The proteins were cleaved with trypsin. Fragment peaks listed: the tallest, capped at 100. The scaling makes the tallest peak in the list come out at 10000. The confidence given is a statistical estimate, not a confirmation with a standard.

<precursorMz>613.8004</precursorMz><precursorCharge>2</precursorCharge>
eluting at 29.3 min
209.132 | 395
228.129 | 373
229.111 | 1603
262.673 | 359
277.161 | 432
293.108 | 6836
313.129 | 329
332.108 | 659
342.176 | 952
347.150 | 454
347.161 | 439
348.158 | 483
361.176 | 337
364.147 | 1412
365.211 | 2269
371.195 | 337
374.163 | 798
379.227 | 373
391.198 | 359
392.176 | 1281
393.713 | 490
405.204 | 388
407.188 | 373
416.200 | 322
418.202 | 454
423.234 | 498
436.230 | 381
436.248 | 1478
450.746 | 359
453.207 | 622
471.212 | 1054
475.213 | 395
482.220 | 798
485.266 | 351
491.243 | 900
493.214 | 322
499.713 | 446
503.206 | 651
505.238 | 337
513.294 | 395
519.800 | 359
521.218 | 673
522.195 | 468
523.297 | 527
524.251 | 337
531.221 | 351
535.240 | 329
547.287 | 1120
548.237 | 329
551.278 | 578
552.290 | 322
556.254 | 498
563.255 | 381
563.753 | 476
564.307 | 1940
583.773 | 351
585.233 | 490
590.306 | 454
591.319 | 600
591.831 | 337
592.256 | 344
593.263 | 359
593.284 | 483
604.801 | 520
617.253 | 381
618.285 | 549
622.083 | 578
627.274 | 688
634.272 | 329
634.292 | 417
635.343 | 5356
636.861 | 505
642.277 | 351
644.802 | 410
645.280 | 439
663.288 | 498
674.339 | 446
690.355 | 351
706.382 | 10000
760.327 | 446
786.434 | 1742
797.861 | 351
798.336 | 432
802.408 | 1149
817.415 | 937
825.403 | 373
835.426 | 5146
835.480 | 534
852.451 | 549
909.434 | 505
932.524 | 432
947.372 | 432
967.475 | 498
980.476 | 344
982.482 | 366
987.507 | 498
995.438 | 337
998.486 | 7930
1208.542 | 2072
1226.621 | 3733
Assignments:
ion	m/z
y3	365.211
y4	436.248
y5	564.307
y6	635.343
y7	706.382
y8	835.426
y9	998.486
b2	229.111
b3	392.176
b4	521.218
b5	592.256
b6	663.288
y5-17	547.287
y8-18	817.415
y9-18	980.476
b3-18	374.163
b4-18	503.206
b6-18	645.280
precursor-18^2	604.801
int. YE	293.108
int. YEA	364.147
int. AQAF	418.202
Best candidate: EVYEAAQAFAK
Probability: 0.99
Close rivals: none
Mods: none; Error: -9.5 ppm; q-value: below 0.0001